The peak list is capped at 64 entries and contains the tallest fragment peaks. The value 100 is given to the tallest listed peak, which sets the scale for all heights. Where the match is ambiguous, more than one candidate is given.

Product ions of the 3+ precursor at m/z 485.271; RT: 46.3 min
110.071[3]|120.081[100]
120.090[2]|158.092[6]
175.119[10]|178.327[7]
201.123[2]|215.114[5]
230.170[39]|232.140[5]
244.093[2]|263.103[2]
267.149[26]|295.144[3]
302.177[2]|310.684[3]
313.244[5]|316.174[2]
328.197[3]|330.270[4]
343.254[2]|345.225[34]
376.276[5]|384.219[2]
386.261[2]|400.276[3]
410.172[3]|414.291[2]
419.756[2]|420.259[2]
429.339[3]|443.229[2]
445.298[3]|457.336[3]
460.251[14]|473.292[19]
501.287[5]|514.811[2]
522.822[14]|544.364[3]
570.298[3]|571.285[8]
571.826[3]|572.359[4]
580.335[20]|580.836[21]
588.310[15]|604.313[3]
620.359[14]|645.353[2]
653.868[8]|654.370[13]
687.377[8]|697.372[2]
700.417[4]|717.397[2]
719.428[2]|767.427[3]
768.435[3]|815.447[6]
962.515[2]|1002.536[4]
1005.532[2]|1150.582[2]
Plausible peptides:
#1 FFDK(+229.16)VQDLGR	99%
Modifications: a TMT 6/10/11-plex tag on K4 | Share of listed intensity explained: 82%
Ions assigned:
110.071[3] [none]|120.081[100] [imm F]
120.090[2] [none]|158.092[6] [y1-NH3]
175.119[10] [y1]|178.327[7] [none]
201.123[2] [none]|215.114[5] [y2-NH3]
230.170[39] [intact tag]|232.140[5] [y2]
244.093[2] [int. QD]|263.103[2] [int. FD]
267.149[26] [a2]|295.144[3] [b2]
302.177[2] [none]|310.684[3] [none]
313.244[5] [none]|316.174[2] [none]
328.197[3] [y3-NH3]|330.270[4] [none]
343.254[2] [none]|345.225[34] [y3]
376.276[5] [none]|384.219[2] [b4²⁺]
386.261[2] [none]|400.276[3] [none]
410.172[3] [b3]|414.291[2] [none]
419.756[2] [none]|420.259[2] [none]
429.339[3] [int. K(+229.16)V-CO]|443.229[2] [y4-NH3]
445.298[3] [int. DK(+229.16)-CO]|457.336[3] [int. K(+229.16)V]
460.251[14] [y4]|473.292[19] [int. DK(+229.16)]
501.287[5] [none]|514.811[2] [none]
522.822[14] [y7²⁺]|544.364[3] [none]
570.298[3] [y5-H2O]|571.285[8] [y5-NH3]
571.826[3] [y8-NH3²⁺]|572.359[4] [int. DK(+229.16)V]
580.335[20] [y8²⁺]|580.836[21] [y8²⁺+i]
588.310[15] [y5]|604.313[3] [none]
620.359[14] [int. FDK(+229.16)]|645.353[2] [y9-NH3²⁺]
653.868[8] [y9²⁺]|654.370[13] [none]
687.377[8] [y6]|697.372[2] [none]
700.417[4] [int. DK(+229.16)VQ]|717.397[2] [none]
719.428[2] [int. FDK(+229.16)V]|767.427[3] [b4]
768.435[3] [none]|815.447[6] [none]
962.515[2] [none]|1002.536[4] [none]
1005.532[2] [none]|1150.582[2] [none]

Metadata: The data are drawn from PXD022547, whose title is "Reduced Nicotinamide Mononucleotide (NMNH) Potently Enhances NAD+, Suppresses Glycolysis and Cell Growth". Organism of origin: Homo sapiens. Experimental condition: material: cultured cells. Proteins were digested with trypsin. Instrument: Orbitrap Fusion Lumos, HCD.